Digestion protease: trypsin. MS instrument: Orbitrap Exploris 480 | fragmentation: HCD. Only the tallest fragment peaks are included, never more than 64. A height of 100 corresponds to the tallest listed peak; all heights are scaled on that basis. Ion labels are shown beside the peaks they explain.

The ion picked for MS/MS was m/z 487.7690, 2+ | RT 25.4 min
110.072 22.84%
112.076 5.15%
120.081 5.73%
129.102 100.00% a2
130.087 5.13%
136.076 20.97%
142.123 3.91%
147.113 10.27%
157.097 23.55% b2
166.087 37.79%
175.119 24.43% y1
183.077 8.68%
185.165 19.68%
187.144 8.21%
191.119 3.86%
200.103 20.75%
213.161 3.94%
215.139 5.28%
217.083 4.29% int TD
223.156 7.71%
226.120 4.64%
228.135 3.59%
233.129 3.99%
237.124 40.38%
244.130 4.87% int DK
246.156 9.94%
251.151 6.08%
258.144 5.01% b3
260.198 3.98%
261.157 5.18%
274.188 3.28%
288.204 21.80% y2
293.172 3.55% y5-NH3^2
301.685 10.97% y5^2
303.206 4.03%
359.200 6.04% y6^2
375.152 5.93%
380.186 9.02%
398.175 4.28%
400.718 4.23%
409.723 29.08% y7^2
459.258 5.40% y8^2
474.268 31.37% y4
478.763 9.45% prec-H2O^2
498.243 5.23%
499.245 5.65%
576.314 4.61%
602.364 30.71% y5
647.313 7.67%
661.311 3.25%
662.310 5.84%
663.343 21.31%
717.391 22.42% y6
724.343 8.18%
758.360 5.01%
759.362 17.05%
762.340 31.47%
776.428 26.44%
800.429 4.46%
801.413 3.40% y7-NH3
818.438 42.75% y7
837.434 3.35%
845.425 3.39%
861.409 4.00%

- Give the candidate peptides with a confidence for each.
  {"GVTDKGELR": "firm, 99%"}

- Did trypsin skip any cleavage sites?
  Yes; the enzyme missed 1, after K5.

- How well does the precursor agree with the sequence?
  Calculation gives m/z 487.7669, hence an error of +4.3 ppm.

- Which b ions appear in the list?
  b2 and b3.

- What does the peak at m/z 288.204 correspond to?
  The identity of the m/z 288.204 peak is y2: the last 2 residues (LR), charge 1+.